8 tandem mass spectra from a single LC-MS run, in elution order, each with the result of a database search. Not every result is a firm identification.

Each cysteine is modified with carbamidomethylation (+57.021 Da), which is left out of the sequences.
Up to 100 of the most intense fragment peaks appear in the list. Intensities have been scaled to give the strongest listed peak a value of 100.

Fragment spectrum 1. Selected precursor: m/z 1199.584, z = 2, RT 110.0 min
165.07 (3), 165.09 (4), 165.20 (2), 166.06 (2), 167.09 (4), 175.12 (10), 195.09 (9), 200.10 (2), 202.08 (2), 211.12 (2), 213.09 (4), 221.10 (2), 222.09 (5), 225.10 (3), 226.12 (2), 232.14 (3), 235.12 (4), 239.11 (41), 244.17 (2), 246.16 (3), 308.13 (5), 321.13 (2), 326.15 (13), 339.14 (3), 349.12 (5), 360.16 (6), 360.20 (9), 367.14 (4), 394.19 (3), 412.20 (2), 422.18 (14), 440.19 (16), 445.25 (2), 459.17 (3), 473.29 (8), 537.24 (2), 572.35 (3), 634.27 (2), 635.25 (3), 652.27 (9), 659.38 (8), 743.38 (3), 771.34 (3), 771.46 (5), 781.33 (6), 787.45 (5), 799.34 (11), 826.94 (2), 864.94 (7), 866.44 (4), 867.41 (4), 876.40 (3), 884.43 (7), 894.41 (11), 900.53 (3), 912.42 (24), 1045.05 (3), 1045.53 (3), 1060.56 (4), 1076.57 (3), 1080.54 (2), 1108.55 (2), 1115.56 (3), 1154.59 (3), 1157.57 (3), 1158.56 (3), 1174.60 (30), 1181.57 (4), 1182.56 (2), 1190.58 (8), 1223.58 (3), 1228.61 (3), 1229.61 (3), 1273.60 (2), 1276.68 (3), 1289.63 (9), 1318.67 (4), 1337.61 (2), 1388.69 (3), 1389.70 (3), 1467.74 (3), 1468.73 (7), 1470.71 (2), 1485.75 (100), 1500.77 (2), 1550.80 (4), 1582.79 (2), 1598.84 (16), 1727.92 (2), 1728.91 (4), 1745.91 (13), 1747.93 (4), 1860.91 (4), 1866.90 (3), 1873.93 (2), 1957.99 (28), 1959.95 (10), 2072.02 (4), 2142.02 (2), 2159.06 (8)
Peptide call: THSNPDFLPVDNCLQSVLGQR selected as M+1
Est. probability: 99%
Molecular formula: C102H161N31O34S
Monoisotopic mass: 2396.1543 Da
Protein: Striatin-interacting protein 1 (Strip1, Q8C079)
Measured neutral mass: 2397.153 Da (M+1 peak)
Fragment assignments: 1485.75 is y(13), 239.11 is b(2), 1174.60 is y(10), 1957.99 is y(17), 912.42 is b(8), 1598.84 is y(14), 440.19 is b(4), 422.18 is b(4)-H2O, 1745.91 is y(15), 326.15 is b(3), 799.34 is b(7), 894.41 is b(8)-H2O, 175.12 is y(1), 1289.63 is y(11), 652.27 is b(6), 360.20 is y(3), 473.29 is y(4), 1190.58 is precursor-NH3 2+, 2159.06 is y(19), 659.38 is y(6), 1468.73 is y(13)-NH3, 864.94 is y(15)-NH3 2+, 884.43 is a(8), 360.16 is int. PDF, 781.33 is b(7)-H2O, 308.13 is b(3)-H2O, 787.45 is y(7), 1060.56 is y(9), 1860.91 is y(16), 213.09 is int. PD, 2072.02 is y(18), 1223.58 is b(11), 1389.70 is y(12) M+1, 635.25 is b(6)-NH3, 1388.69 is y(12), 572.35 is y(5), 339.14 is int. HSN, 900.53 is y(8), 1157.57 is y(10)-NH3, 743.38 is y(13) 2+, 1467.74 is y(13)-H2O, 225.10 is int. HS, 412.20 is a(4), 1108.55 is b(10), 321.13 is int. HSN-H2O, 211.12 is a(2), 2142.02 is y(19)-NH3, 221.10 is b(2)-H2O, 537.24 is b(5), 202.08 is int. SN, 634.27 is b(6)-H2O, 1337.61 is b(12)

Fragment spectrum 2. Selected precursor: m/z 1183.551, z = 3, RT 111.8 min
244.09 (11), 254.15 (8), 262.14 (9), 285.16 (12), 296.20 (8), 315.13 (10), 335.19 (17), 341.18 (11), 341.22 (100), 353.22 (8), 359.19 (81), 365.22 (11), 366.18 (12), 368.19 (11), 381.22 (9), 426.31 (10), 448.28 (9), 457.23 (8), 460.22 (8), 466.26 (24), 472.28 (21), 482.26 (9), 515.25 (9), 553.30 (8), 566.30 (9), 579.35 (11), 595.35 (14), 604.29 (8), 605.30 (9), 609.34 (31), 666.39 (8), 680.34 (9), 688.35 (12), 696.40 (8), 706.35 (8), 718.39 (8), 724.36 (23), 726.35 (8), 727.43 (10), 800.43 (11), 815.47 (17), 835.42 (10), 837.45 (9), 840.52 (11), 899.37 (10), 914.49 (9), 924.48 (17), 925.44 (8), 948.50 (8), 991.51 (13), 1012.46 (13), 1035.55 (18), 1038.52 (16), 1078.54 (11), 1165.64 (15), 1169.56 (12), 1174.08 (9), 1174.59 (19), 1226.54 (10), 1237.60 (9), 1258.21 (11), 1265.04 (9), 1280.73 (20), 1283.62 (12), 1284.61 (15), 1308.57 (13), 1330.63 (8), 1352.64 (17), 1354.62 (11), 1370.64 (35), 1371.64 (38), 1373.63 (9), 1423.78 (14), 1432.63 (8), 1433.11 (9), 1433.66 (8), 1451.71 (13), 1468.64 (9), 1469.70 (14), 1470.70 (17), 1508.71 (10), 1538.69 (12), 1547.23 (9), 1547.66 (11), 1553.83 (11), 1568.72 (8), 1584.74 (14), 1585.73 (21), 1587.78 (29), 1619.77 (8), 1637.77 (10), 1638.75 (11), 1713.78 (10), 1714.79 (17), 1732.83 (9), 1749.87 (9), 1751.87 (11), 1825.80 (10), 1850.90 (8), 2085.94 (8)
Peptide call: LLNLGTATFSAQDEN(+0.98)EQEDVSNMNSIDHLPDK selected as M+2
Est. probability: 55%
Alternative assignments: LLNLGTATFSAQ(+0.98)DENEQEDVSNMNSIDHLPDK selected as M+2, 15%; LLNLGTATFSAQDENEQ(+0.98)EDVSNMNSIDHLPDK selected as M+2, 15%
Protein: DNA excision repair protein ERCC-6-like (Ercc6l, Q8BHK9)
Measured neutral mass: 3547.631 Da (M+2 peak)
Fragment assignments (first sequence): 341.22 is b(3), 359.19 is y(3), 1371.64 is y(12) M+1, 1370.64 is y(12), 609.34 is y(5), 724.36 is y(6), 1585.73 is b(29)-H2O 2+, 472.28 is y(4), 1352.64 is y(12)-H2O, 924.48 is y(8), 1714.79 is y(15) M+1, 1470.70 is y(13) M+1, 1038.52 is y(9), 1284.61 is y(11) M+1, 595.35 is b(6)-NH3, 1469.70 is y(13), 1584.74 is y(14), 1451.71 is y(13)-H2O, 1308.57 is y(23) 2+, 366.18 is int. IDH, 1169.56 is y(10), 285.16 is int. NLG, 1283.62 is y(11), 341.18 is y(3)-H2O, 1713.78 is y(15), 315.13 is int. AQD, 262.14 is y(2), 914.49 is b(9)-NH3, 837.45 is y(7), 1265.04 is y(22) 2+, 726.35 is y(13)-H2O 2+, 1432.63 is y(25) 2+, 706.35 is y(6)-H2O, 2085.94 is y(18), 666.39 is b(7)-NH3

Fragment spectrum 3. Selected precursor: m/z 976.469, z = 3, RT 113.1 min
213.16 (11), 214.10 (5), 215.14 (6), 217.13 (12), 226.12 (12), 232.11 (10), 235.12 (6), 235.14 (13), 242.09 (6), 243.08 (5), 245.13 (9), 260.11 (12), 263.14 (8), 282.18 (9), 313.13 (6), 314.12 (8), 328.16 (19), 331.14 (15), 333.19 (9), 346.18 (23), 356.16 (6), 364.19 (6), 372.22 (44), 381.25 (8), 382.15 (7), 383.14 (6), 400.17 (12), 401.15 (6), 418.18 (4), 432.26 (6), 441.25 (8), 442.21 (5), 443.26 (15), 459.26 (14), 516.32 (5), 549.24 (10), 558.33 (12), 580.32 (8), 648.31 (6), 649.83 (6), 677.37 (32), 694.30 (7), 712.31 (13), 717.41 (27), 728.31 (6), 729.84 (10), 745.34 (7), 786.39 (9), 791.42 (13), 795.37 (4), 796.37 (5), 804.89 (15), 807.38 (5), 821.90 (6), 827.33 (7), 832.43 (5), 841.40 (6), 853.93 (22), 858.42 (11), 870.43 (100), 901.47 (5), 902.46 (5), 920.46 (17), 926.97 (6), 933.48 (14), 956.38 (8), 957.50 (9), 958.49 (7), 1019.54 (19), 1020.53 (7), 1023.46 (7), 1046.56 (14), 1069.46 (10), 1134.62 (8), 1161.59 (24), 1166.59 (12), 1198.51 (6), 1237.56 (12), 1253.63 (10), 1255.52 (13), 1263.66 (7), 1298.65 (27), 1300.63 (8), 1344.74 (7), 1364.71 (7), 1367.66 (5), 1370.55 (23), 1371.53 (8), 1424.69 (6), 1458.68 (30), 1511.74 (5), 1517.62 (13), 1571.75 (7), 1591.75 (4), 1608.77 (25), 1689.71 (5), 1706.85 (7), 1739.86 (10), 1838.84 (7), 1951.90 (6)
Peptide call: QMASPFTLVIDDPSGNSFVENPHAPQK selected as M+1
Est. probability: 90%
Molecular formula: C129H196N34O42S
Monoisotopic mass: 2925.3967 Da
Protein: Zinc finger protein ZPR1 (Zpr1, Q62384)
Measured neutral mass: 2926.385 Da (M+1 peak)
Fragment assignments: 372.22 is y(3), 677.37 is y(6), 1298.65 is y(24) 2+, 1608.77 is y(15), 346.18 is int. PFT, 328.16 is int. PFT-H2O, 1019.54 is y(9), 920.46 is y(8), 443.26 is y(4), 331.14 is b(3), 804.89 is y(15) 2+, 459.26 is int. PFTL, 791.42 is y(7), 1166.59 is y(10), 558.33 is int. PFTLV, 260.11 is b(2), 400.17 is b(4)-H2O, 858.42 is b(8)-H2O, 232.11 is a(2), 1253.63 is y(11), 957.50 is b(9)-H2O, 314.12 is b(3)-NH3, 1300.63 is b(12)-H2O, 580.32 is y(5), 958.49 is b(9)-NH3, 745.34 is b(7)-H2O, 1838.84 is y(17), 401.15 is b(4)-NH3, 1424.69 is y(13), 313.13 is b(3)-H2O, 356.16 is int. PSGN, 242.09 is b(2)-H2O, 1951.90 is y(18), 243.08 is b(2)-NH3, 796.37 is y(15)-NH3 2+, 1367.66 is y(12), 1511.74 is y(14), 902.46 is y(8)-H2O, 1591.75 is y(15)-NH3, 418.18 is b(4)

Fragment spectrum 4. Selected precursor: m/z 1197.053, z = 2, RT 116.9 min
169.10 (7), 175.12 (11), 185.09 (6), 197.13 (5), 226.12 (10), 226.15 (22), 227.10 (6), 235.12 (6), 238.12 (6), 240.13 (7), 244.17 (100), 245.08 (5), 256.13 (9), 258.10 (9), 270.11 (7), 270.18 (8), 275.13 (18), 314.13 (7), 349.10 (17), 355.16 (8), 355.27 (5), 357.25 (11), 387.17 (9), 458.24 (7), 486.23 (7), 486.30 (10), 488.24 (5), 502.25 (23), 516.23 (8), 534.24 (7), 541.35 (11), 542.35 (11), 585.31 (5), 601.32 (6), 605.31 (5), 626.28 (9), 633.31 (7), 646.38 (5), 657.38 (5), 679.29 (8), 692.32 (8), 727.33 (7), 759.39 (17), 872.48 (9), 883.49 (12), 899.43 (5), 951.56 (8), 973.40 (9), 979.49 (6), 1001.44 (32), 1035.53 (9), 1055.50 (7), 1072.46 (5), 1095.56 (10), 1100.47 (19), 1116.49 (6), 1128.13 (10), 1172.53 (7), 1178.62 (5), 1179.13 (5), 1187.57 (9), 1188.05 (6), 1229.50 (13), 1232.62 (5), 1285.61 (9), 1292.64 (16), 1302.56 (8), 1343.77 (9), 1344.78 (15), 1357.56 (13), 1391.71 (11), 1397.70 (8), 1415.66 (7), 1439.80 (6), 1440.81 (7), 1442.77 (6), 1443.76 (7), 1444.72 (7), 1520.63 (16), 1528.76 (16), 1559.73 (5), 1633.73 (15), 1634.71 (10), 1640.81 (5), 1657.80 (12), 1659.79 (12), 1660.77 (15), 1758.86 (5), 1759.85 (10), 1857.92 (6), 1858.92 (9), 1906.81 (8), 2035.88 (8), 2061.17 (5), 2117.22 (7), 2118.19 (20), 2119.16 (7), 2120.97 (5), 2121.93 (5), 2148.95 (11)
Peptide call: MGCWSIEHVEQYLGTDELPK selected as M+1
Est. probability: 99%
Molecular formula: C105H158N26O34S2
Monoisotopic mass: 2391.0875 Da
Protein: E3 ubiquitin-protein ligase HECTD1 (Hectd1, Q69ZR2)
Measured neutral mass: 2392.091 Da (M+1 peak)
Fragment assignments: 244.17 is y(2), 226.15 is y(2)-H2O, 1100.47 is b(9), 759.39 is y(7), 349.10 is b(3), 1528.76 is y(13), 1520.63 is b(12), 1292.64 is y(11), 1633.73 is b(13), 1229.50 is b(10), 1357.56 is b(11), 1657.80 is y(14), 2148.95 is b(18), 357.25 is y(3), 1391.71 is y(12), 486.30 is y(4), 872.48 is y(8), 1035.53 is y(9), 1858.92 is y(16) M+1, 679.29 is b(11) 2+, 1906.81 is b(16), 601.32 is y(5), 1857.92 is y(16), 1188.05 is precursor-NH3 2+

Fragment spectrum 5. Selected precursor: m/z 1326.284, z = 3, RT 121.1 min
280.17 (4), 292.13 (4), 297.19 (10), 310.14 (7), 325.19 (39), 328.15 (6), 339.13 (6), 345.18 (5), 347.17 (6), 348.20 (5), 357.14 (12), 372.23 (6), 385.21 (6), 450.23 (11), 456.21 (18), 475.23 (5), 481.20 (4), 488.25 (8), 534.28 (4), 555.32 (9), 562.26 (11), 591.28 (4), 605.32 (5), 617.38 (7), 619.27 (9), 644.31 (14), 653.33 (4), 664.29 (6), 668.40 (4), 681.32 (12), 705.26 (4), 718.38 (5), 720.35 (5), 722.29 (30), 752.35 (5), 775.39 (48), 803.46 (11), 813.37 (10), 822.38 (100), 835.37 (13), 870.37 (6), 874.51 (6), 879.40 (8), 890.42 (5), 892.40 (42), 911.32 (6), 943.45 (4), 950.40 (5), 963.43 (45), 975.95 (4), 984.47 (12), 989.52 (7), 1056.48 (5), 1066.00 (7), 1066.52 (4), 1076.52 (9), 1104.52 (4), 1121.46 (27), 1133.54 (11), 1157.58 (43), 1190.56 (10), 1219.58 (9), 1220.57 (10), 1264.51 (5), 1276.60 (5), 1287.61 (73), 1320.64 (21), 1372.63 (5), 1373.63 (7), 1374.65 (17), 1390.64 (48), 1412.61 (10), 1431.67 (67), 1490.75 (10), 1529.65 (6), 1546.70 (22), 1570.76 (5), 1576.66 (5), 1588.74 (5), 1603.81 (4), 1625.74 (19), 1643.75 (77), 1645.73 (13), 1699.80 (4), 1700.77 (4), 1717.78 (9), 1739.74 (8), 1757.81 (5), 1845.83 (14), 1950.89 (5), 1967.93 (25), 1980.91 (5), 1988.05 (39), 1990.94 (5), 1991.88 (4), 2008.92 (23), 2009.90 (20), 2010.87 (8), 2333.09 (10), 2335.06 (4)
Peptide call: GLVPLHWADDDGNPTEQYPLNPN(+0.98)GSPGGIAGICSQDGR selected as M+1
Est. probability: 90%
Molecular formula: C170H255N49O60S
Monoisotopic mass: 3974.8130 Da
Protein: Phosphoribosylformylglycinamidine synthase (Pfas, Q5SUR0)
Measured neutral mass: 3975.830 Da (M+1 peak)
Fragment assignments: 822.38 is y(17) 2+, 1643.75 is y(17), 1287.61 is y(13), 1431.67 is y(15), 1390.64 is b(13), 963.43 is y(9), 892.40 is y(8), 325.19 is int. PLN, 722.29 is y(6), 1967.93 is y(20), 2008.92 is b(18), 1546.70 is y(16), 1625.74 is y(17)-H2O, 456.21 is int. PTEQ, 1374.65 is y(14), 1845.83 is b(17), 644.31 is y(13) 2+, 835.37 is y(7), 357.14 is int. PN(+0.98)GS, 984.47 is y(20) 2+, 562.26 is y(5), 1133.54 is y(11), 803.46 is b(7), 813.37 is y(17)-H2O 2+, 1190.56 is y(12), 2333.09 is b(21), 1076.52 is y(10), 1219.58 is b(11), 1717.78 is b(16), 619.27 is int. PTEQY, 879.40 is y(18) 2+, 488.25 is int. YPLN, 617.38 is b(6), 1373.63 is b(13)-H2O M+1, 1066.00 is y(21) 2+, 989.52 is b(9), 310.14 is int. PTE-H2O, 347.17 is y(3), 1529.65 is y(16)-NH3, 328.15 is int. PTE, 1950.89 is y(20)-NH3, 1372.63 is b(13)-H2O, 348.20 is int. PLH, 1588.74 is b(15), 720.35 is int. PLHWAD, 1980.91 is a(18), 605.32 is int. PLHWA, 475.23 is y(4), 1276.60 is b(12), 1991.88 is b(18)-NH3, 292.13 is int. QY, 975.95 is y(20)-NH3 2+, 534.28 is int. PLHW, 1700.77 is b(16)-NH3, 705.26 is y(6)-NH3

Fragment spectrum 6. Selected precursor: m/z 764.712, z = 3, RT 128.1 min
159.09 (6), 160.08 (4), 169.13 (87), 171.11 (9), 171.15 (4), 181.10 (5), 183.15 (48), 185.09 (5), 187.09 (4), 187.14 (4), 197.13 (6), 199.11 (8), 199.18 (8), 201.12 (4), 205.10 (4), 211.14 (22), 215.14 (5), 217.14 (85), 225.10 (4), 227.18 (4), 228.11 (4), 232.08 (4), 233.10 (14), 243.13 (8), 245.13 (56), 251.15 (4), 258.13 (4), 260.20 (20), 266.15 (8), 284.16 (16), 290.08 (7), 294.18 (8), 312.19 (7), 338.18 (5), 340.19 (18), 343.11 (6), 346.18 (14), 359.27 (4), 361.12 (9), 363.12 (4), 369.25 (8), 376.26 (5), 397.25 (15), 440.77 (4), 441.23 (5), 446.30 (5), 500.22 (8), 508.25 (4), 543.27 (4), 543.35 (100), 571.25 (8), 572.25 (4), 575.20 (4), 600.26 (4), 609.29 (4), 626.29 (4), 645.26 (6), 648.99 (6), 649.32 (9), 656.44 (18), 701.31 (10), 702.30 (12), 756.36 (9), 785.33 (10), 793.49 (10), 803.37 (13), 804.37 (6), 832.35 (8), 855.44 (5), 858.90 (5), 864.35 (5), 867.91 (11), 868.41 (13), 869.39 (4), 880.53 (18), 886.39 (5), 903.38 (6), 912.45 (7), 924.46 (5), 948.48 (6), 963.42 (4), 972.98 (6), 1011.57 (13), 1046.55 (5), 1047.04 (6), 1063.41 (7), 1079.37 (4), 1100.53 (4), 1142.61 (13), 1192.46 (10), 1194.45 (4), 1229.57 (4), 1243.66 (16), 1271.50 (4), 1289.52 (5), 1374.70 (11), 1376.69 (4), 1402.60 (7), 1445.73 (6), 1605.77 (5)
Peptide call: LMTPIECAMTMMSHIPSVIK selected as M+2
Est. probability: 99%
Molecular formula: C98H168N24O28S5
Monoisotopic mass: 2289.1063 Da
Protein: HEAT repeat-containing protein 5B (Heatr5b, Q8C547)
Measured neutral mass: 2291.114 Da (M+2 peak)
Fragment assignments: 543.35 is y(5), 217.14 is a(2), 245.13 is b(2), 183.15 is int. PI-CO, 211.14 is int. PI, 260.20 is y(2), 340.19 is int. PIE, 880.53 is y(8), 656.44 is y(6), 284.16 is int. PSV, 1243.66 is y(11), 397.25 is y(7) 2+, 346.18 is b(3), 233.10 is int. MT, 1011.57 is y(9), 1142.61 is y(10), 868.41 is y(15) 2+ M+1, 867.91 is y(15) 2+, 1374.70 is y(12), 793.49 is y(7), 171.11 is int. TP-CO, 649.32 is y(17) 3+ M+1, 361.12 is int. ECA, 571.25 is int. PIECA, 266.15 is int. PSV-H2O, 243.13 is int. IE, 199.11 is int. TP, 500.22 is int. PIEC, 294.18 is int. TPI-H2O, 312.19 is int. TPI, 290.08 is int. EC, 972.98 is y(17) 2+, 343.11 is int. ECA-H2O, 648.99 is y(17) 3+, 1445.73 is y(13), 181.10 is int. TP-H2O, 446.30 is y(4), 441.23 is int. TPIE, 1605.77 is y(14), 185.09 is int. PS, 215.14 is y(4)-NH3 2+, 858.90 is y(15)-H2O 2+, 338.18 is int. SHI, 363.12 is int. CAM, 359.27 is y(3), 232.08 is int. CA, 205.10 is int. MT-CO, 251.15 is int. HI, 225.10 is int. SH, 440.77 is y(8) 2+

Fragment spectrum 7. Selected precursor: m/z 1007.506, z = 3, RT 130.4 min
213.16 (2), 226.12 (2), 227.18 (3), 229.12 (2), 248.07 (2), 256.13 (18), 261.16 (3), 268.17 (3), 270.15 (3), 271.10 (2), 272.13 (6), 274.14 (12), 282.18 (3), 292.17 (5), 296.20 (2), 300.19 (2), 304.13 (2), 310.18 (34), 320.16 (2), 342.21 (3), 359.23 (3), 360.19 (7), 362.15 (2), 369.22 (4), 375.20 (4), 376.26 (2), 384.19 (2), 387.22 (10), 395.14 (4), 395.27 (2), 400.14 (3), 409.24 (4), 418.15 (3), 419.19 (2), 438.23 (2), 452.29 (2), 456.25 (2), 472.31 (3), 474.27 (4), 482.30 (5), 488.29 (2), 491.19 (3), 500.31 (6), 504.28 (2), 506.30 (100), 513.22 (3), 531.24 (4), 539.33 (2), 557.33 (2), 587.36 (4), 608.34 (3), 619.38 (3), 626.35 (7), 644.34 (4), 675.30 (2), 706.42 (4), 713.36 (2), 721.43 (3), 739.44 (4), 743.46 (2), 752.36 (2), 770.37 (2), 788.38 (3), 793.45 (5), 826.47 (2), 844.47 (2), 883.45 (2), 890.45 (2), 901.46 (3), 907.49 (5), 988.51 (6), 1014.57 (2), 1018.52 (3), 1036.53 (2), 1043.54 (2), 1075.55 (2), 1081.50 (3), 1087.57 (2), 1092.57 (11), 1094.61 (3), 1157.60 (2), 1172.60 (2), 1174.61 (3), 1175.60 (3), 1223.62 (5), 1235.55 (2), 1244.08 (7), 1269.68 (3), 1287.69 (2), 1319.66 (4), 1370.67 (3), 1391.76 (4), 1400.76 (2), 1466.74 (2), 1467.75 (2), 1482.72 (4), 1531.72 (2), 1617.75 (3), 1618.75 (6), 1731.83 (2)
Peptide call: SSVLLGSISGGTDIISCFMGQNSSIPVYK selected as M+3
Est. probability: 99%
Molecular formula: C131H213N33O44S2
Monoisotopic mass: 3016.4886 Da
Protein: Acetoacetyl-CoA synthetase (Aacs, Q9D2R0)
Measured neutral mass: 3019.496 Da (M+3 peak)
Fragment assignments: 506.30 is y(4), 310.18 is y(2), 256.13 is b(3)-H2O, 274.14 is b(3), 1092.57 is y(10), 387.22 is b(4), 626.35 is b(7)-H2O, 360.19 is int. PVY, 1618.75 is y(14) M+1, 500.31 is b(5), 1223.62 is y(11), 907.49 is y(8), 292.17 is y(2)-H2O, 482.30 is b(5)-H2O, 793.45 is y(7), 739.44 is b(8)-H2O, 369.22 is b(4)-H2O, 395.14 is int. SCF, 409.24 is y(3), 706.42 is y(6), 619.38 is y(5), 1370.67 is y(12), 1617.75 is y(14), 1174.61 is b(13), 1269.68 is b(14)-H2O, 282.18 is int. SVL-H2O, 359.23 is a(4), 1018.52 is y(9)-NH3, 227.18 is int. LL, 472.31 is a(5), 342.21 is int. DII, 1287.69 is b(14), 213.16 is int. VL, 1400.76 is b(15), 890.45 is y(8)-NH3, 557.33 is b(6), 248.07 is int. SC, 826.47 is b(9)-H2O, 844.47 is b(9), 488.29 is y(4)-H2O, 1075.55 is y(10)-NH3, 300.19 is int. SVL, 229.12 is int. DI

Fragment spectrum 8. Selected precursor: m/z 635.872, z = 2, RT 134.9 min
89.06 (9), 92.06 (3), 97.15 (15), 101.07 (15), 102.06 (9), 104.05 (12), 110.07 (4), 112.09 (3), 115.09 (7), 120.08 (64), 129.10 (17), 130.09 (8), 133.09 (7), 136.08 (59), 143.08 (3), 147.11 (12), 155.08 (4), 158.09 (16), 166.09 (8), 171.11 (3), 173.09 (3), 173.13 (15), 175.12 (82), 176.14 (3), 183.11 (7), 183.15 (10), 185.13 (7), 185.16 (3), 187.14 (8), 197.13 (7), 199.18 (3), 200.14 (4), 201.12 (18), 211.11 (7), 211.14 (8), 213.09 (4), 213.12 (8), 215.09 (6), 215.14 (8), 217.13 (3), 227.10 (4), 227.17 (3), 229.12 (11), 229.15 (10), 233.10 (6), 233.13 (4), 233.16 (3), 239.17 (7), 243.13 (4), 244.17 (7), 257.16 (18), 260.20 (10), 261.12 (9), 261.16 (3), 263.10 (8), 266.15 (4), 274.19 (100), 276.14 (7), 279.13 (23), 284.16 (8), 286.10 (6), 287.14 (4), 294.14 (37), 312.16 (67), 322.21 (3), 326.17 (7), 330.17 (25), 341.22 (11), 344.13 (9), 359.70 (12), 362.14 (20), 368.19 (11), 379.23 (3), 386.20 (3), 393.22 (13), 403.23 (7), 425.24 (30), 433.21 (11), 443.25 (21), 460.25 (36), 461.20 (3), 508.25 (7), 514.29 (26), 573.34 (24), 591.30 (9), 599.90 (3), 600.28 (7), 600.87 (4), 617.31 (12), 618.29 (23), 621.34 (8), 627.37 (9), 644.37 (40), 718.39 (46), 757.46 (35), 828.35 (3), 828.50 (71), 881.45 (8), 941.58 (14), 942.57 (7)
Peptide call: (+27.99)-LSTIALALGVER
Est. probability: 90%
Molecular formula: C56H99N15O18
Monoisotopic mass: 1269.7293 Da
Measured neutral mass: 1269.729 Da
Fragment assignments: 175.12 is y(1), 828.50 is y(8), 312.16 is b(3)-H2O, 644.37 is y(6), 460.25 is y(4), 757.46 is y(7), 425.24 is b(4)-H2O, 514.29 is b(5), 330.17 is b(3), 573.34 is y(5), 443.25 is b(4), 201.12 is a(2), 158.09 is y(1)-NH3, 941.58 is y(9), 229.12 is b(2), 341.22 is int. ALGV, 102.06 is imm E, 627.37 is b(6), 211.11 is b(2)-H2O, 403.23 is y(3), 287.14 is y(2)-NH3, 112.09 is imm R-NH3, 379.23 is y(7) 2+, 386.20 is y(3)-NH3

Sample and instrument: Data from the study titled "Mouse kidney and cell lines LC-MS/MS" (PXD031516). The sample was obtained from Mus musculus. Recorded for this sample: genotype: wild type. Proteolytic enzyme: trypsin. Fragmentation technique: HCD.